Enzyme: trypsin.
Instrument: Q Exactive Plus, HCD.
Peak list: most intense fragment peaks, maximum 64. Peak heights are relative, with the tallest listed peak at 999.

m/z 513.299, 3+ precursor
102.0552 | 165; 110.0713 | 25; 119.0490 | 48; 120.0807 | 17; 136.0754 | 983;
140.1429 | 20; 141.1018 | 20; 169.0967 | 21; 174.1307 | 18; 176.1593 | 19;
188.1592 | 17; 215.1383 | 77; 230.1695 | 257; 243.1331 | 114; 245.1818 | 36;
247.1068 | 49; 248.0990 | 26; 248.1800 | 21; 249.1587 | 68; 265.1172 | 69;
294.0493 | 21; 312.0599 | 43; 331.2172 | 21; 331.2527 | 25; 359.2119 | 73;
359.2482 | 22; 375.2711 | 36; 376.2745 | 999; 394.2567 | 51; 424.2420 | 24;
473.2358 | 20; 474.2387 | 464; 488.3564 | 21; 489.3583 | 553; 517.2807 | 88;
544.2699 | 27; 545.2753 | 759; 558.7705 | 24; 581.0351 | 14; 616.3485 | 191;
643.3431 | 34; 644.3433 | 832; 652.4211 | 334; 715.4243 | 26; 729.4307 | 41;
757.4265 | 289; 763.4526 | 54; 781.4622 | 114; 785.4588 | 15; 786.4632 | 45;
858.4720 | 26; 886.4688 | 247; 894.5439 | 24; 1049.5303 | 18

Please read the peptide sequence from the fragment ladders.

The neutral mass calculated from the precursor m/z 513.299 and charge 3+ is 1536.875 Da.

The y ions, taken from the C-terminus, build up from water plus a proton (19.018):
y1 376.2745: +357.2567 = K(+229.16)
y2 489.3583: +113.0838 = L/I
y3 652.4211: +163.0628 = Y
y4 781.4622: +129.0411 = E
y5 894.5439: +113.0817 = L/I
What is left from the last y ion to MH+: 643.34 = a gap that this step does not resolve

Stepping through the b ions from the N-terminus, beginning from a proton (1.007):
b1 359.2119: +358.2046 = E with the terminal +229.16
b2 474.2387: +115.0268 = D
b3 545.2753: +71.0366 = A
b4 644.3433: +99.0680 = V
b5 757.4265: +113.0832 = L/I
b6 886.4688: +129.0423 = E
b7 1049.5303: +163.0615 = Y
Whole peptide (MH+, less water) minus the last b ion: 470.34 = a gap (could be K(+229.16) + L/I, in either order)

The spectrum is assigned to (tmt)-EDAVLEYLK(tmt), calculated mass 1536.881 Da. Note that the steps do not separate L from I.

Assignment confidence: 99%
Peaks accounted for: 102.0552 [immonium E], 136.0754 [immonium Y], 215.1383 [internal-LE-CO], 230.1695 [tag ion], 243.1331 [internal-LE], 245.1818 [y2 2+], 331.2172 [a1], 359.2119 [b1], 359.2482 [y1-NH3], 376.2745 [y1], 474.2387 [b2], 489.3583 [y2], 517.2807 [a3], 545.2753 [b3], 616.3485 [a4], 644.3433 [b4], 652.4211 [y3], 729.4307 [a5], 757.4265 [b5], 763.4526 [y4-H2O], 781.4622 [y4], 858.4720 [a6], 886.4688 [b6], 894.5439 [y5], 1049.5303 [b7]